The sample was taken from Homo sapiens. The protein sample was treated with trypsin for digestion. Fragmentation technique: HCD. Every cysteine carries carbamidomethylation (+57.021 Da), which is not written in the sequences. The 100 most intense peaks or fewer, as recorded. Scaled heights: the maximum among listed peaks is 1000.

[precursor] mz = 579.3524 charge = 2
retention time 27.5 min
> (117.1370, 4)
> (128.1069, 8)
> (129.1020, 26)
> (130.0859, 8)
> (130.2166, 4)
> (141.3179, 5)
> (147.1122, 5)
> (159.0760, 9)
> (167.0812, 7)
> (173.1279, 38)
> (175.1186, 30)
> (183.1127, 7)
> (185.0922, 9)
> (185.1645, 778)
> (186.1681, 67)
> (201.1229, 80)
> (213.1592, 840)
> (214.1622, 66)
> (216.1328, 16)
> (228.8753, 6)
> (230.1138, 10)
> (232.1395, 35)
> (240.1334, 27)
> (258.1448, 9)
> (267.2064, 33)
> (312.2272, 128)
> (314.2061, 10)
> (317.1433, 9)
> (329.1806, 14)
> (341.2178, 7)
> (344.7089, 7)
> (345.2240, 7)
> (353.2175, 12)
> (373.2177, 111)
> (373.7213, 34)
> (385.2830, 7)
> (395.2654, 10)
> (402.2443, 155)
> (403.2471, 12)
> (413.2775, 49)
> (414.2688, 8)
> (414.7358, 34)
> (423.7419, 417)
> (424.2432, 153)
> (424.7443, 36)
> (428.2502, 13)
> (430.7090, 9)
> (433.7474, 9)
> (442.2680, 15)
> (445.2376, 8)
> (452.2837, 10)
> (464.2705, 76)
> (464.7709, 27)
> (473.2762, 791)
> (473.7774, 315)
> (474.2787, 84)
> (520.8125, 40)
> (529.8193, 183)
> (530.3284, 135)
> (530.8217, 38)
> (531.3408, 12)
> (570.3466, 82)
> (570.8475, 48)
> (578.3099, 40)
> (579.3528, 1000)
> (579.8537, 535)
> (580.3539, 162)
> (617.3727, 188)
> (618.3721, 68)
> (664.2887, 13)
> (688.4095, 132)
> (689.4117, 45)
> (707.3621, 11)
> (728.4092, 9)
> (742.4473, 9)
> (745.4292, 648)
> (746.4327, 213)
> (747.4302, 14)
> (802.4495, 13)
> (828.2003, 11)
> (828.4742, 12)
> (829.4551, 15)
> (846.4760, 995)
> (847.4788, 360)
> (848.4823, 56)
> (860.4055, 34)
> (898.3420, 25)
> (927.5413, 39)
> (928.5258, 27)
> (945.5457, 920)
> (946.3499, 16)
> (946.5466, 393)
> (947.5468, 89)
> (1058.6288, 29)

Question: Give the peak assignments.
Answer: 175.12 = y1, 232.14 = y2, 345.22 = y3, 402.24 = y4, 617.37 = y6, 688.41 = y7, 344.71 = y7(2+), 745.43 = y8, 373.22 = y8(2+), 846.48 = y9, 423.74 = y9(2+), 945.55 = y10, 473.28 = y10(2+), 1058.63 = y11, 529.82 = y11(2+), 213.16 = b2, 312.23 = b3, 413.28 = b4, 728.41 = y8-NH3, 828.47 = y9-H2O, 829.46 = y9-NH3, 414.74 = y9-H2O(2+), 927.54 = y10-H2O, 928.53 = y10-NH3, 464.27 = y10-H2O(2+), 520.81 = y11-H2O(2+), 395.27 = b4-H2O, 452.28 = b5-H2O, 185.16 = a2, 385.28 = a4, 570.35 = p-H2O(2+), 579.35 = p(2+), 159.08 = TG internal, 173.13 = VT-CO internal, 183.11 = VT-H2O internal, 201.12 = VT internal, 216.13 = SK internal, 230.11 = TGA internal, 240.13 = VTG-H2O internal, 258.14 = VTG internal, 314.21 = IVT internal, 317.14 = TGAS internal, 329.18 = VTGA internal, 186.17 = a2 isotope, 214.16 = b2 isotope, 373.72 = y8(2+) isotope, 403.25 = y4 isotope, 424.24 = y9(2+) isotope, 424.74 = y9(2+) 2nd isotope, 464.77 = y10-H2O(2+) isotope, 473.78 = y10(2+) isotope, 474.28 = y10(2+) 2nd isotope, 570.85 = p-H2O(2+) isotope, 579.85 = p(2+) isotope, 580.35 = p(2+) 2nd isotope, 618.37 = y6 isotope, 689.41 = y7 isotope, 746.43 = y8 isotope, 747.43 = y8 2nd isotope, 847.48 = y9 isotope, 848.48 = y9 2nd isotope, 946.55 = y10 isotope, 947.55 = y10 2nd isotope

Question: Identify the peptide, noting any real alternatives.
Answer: VIVTGASKGIGR
Probability: 99%
Next best: none found

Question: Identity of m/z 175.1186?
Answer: The peak at m/z 175.1186 is y1: the last residue (R), charge 1+.

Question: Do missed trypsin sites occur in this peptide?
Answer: n = 1; after K8.

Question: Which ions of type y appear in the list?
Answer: y1, y2, y3, y4, y6, y7, y8, y9, y10 and y11.